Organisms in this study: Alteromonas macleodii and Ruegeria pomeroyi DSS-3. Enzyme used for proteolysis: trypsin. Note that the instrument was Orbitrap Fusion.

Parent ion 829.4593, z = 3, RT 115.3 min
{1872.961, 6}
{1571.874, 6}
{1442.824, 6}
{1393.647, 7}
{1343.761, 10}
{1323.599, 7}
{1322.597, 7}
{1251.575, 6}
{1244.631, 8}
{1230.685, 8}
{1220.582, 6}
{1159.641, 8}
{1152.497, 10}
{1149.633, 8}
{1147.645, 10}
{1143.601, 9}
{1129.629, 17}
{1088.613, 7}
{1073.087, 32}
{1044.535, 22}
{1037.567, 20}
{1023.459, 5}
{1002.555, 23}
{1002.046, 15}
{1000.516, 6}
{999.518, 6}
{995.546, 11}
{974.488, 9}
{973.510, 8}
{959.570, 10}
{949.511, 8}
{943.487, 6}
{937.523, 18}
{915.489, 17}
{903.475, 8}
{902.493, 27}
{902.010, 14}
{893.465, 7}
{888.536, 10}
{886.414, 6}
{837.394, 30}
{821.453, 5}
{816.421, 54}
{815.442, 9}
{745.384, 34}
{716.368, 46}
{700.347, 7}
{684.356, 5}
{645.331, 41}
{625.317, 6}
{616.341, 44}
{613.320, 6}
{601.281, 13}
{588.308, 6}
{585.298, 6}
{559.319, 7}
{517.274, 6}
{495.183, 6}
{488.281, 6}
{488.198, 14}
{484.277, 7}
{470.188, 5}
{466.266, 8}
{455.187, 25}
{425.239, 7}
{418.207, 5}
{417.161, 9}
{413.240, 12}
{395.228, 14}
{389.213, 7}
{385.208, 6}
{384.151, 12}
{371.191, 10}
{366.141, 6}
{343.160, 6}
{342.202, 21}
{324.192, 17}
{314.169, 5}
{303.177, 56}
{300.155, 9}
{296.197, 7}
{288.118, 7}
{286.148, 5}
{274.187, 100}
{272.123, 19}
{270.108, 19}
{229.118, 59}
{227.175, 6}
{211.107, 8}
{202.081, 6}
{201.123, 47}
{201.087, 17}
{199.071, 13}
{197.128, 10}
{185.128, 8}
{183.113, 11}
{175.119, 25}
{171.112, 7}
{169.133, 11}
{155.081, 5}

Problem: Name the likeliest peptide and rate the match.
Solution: EVIAAEAPRPLPVVEVAEGAVDVR
Conf.: 99%
Also possible: -

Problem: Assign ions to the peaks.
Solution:
ion	m/z
y2	274.187
b2	229.118
y8	816.421
a2	201.123
y6	616.341
y7	745.384
y21++	1073.087
y1	175.119
y19++ iso1	1002.555
y10	1044.535
b3	342.202
y20++	1037.567
internal AAE	272.123
internal AE	201.087
y9	915.489
y22++	1129.629
b3-H2O	324.192
y19++	1002.046
y17++	902.010
b4-H2O	395.228
b4	413.240
internal PV-CO	169.133
b13	1343.761
b11	1147.645
internal PV	197.128
internal EVA	300.155
y11	1143.601
b2-H2O	211.107
internal IA	185.128
b5-H2O	466.266
internal PVVE	425.239
y5	559.319
internal VA	171.112
internal PVV	296.197
b5	484.277
y3	389.213
internal IAAE	385.208
internal AAEA	343.160
b14	1442.824
b15	1571.874
b6	613.320
y4	488.281
internal VDV	314.169
b7	684.356